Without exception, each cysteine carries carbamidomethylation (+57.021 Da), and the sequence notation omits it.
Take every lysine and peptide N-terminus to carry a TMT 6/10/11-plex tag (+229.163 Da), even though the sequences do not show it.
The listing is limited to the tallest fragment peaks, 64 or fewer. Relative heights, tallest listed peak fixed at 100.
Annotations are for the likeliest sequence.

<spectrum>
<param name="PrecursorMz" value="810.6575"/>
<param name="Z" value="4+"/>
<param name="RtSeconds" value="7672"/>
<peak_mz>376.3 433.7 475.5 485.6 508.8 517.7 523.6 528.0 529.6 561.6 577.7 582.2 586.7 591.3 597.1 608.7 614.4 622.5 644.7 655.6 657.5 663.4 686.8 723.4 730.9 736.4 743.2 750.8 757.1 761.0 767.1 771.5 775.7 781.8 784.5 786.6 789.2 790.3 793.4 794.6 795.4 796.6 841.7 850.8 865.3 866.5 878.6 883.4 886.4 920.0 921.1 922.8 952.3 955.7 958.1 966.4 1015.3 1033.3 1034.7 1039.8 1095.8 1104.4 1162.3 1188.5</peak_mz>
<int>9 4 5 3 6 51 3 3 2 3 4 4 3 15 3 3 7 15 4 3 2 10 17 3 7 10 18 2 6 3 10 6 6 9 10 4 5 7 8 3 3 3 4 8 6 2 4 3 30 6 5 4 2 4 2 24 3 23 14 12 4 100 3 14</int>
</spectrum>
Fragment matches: 376.3 (y(1)+ +K), 475.5 (y(2)+ +V), 622.5 (y(3)+ +M(+15.99)), 517.7 (y(7)++), 878.6 (y(13)++), 686.8 (b(10)++), 743.2 (b(11)++ +I), 850.8 (b(13)++ +TN), 886.4 (b(14)++ +A), 966.4 (b(15)++ +C), 1039.8 (b(16)++ +F), 1104.4 (b(17)++ +E), 1188.5 (b(19)++ +PA), 784.5 (b(12)-H2O++)
Interpretation: AYHEQLTVAEITNACFEPAN(+0.98)QM(+15.99)VK (tentative, 55%); AYHEQLTVAEITN(+0.98)ACFEPANQM(+15.99)VK (doubtful, 20%); AYHEQLTVAEITNACFEPANQ(+0.98)M(+15.99)VK (doubtful, 15%); AYHEQ(+0.98)LTVAEITNACFEPANQM(+15.99)VK (doubtful, 5%)
The peaks do not settle the modification site.
Protein match: Tubulin alpha-1C chain (TUBA1C, Q9BQE3)
Taxon: Homo sapiens
Neutral mass: 3238.601 Da

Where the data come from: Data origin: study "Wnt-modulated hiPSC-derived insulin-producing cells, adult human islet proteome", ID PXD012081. Species sampled: Homo sapiens. The sample: run type: fraction series; material: hiPSC-derived pancreatic endocrine cells and adult pancreatic islets (mixed in TMT pool); extract: basic pH reversed-phase peptide fraction. Protein digestion was performed with trypsin. Spectra were acquired by CID fragmentation; the instrument was Orbitrap Fusion. Fragments were measured at unit resolution, so match them within 0.5 m/z.